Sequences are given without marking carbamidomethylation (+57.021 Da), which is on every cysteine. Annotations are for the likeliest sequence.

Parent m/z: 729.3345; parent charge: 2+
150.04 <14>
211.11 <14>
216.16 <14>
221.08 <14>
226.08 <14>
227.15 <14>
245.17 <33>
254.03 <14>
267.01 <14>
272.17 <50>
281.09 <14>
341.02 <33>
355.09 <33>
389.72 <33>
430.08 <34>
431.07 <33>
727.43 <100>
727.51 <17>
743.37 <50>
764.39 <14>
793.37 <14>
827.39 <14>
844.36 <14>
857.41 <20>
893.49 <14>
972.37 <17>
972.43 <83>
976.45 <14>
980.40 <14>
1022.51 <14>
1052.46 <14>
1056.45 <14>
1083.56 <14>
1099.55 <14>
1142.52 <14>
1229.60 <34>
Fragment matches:
y2: 272.17
y6: 743.37
y7: 857.41
y8: 972.43
Peptide call: NNSGIDNDQDLPR
Confidence: fairly high
Mods: none
Molecular formula: C57H92N20O25
Calculated monoisotopic mass: 1456.6542 Da
Bond coverage: 4 of 12
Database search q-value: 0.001
Precursor neutral mass: 1456.654 Da

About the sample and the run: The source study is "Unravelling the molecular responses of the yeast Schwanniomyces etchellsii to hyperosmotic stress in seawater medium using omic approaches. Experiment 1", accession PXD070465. Sample details: organism: Schwanniomyces etchellsii; strain: CECT 11406; material: yeast cells. The digestion used trypsin. Mass spectrometer: TripleTOF 6600+.